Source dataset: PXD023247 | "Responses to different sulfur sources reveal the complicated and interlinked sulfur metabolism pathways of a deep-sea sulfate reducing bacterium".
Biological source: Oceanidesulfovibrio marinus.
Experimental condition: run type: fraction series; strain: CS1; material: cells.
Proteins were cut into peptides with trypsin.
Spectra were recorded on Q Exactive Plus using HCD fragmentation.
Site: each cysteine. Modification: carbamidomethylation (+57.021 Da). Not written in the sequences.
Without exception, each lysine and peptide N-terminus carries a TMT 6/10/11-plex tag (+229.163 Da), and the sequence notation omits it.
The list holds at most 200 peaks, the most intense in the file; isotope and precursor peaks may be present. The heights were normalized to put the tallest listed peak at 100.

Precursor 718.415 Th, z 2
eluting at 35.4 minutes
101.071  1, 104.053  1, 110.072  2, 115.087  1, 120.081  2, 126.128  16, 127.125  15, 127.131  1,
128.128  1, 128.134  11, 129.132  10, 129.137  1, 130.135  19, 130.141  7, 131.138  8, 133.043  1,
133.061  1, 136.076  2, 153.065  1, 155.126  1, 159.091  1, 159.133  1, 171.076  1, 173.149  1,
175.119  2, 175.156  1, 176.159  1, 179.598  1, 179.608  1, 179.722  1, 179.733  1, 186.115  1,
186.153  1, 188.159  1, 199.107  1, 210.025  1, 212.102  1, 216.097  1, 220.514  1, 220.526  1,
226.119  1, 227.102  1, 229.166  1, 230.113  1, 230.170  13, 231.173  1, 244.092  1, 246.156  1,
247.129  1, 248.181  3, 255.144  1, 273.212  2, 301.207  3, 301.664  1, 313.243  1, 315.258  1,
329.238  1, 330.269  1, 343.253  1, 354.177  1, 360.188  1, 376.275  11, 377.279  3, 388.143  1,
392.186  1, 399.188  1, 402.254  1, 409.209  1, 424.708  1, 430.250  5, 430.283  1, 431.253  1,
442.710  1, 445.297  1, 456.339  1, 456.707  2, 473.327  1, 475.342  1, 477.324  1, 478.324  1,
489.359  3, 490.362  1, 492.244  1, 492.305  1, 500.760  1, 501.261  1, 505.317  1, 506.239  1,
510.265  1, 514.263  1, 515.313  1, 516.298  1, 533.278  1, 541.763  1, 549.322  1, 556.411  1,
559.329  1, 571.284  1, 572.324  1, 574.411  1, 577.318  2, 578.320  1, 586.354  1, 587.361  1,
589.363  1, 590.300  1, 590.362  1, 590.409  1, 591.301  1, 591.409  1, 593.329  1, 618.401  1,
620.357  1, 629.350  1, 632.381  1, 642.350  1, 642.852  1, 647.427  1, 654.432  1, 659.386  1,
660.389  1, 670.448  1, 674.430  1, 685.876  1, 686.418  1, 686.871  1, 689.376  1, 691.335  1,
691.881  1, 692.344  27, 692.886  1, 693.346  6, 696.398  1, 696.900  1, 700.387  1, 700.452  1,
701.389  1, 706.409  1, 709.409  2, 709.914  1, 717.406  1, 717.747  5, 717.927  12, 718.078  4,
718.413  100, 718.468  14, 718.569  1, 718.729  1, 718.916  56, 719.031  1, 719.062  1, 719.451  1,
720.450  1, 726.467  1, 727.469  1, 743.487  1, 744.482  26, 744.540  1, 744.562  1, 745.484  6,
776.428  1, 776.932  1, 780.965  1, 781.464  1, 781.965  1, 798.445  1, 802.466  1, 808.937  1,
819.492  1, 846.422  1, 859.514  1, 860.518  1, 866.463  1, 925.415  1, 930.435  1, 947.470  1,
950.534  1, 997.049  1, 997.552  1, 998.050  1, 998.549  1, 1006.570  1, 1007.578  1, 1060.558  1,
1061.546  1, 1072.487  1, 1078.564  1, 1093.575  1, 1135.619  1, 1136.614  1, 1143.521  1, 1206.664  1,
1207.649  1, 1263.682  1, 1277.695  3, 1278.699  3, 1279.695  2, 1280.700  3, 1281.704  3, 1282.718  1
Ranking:
* AEFDPGTLK	confident, 99%
Calculated mass: 1434.8124 Da; Bonds covered: 8 of 8; Observed mass: 1434.815 Da
Assigned peaks: 120.081 F immonium; 126.128 reporter; 127.125 reporter; 127.131 reporter; 128.128 reporter; 128.134 reporter; 129.132 reporter; 129.137 reporter; 130.135 reporter; 130.141 reporter; 131.138 reporter; 230.170 whole tag; 231.173 whole tag iso1; 273.212 a1+; 301.207 b1+; 376.275 y1+; 377.279 y1+ iso1; 402.254 a2+; 430.250 b2+; 431.253 b2+ iso1; 489.359 y2+; 490.362 y2+ iso1; 549.322 a3+; 577.318 b3+; 578.320 b3+ iso1; 590.409 y3+; 591.409 y3+ iso1; 647.427 y4+; 692.344 b4+; 693.346 b4+ iso1; 709.409 precursor-H2O++; 709.914 precursor-H2O++ iso1; 718.413 precursor++; 726.467 y5-H2O+; 727.469 y5-H2O+ iso1; 744.482 y5+; 745.484 y5+ iso1; 846.422 b6+; 859.514 y6+; 860.518 y6+ iso1; 947.470 b7+; 1006.570 y7+; 1007.578 y7+ iso1; 1060.558 b8+; 1135.619 y8+; 1136.614 y8+ iso1
Another precursor seems to contribute: M[+15.9949]HGPDEVAFNCELFSR (3+), giving 175.119 y1+; 514.263 b2+; 571.284 b3+; 925.415 y7+; 1072.487 y8+; 1143.521 y9+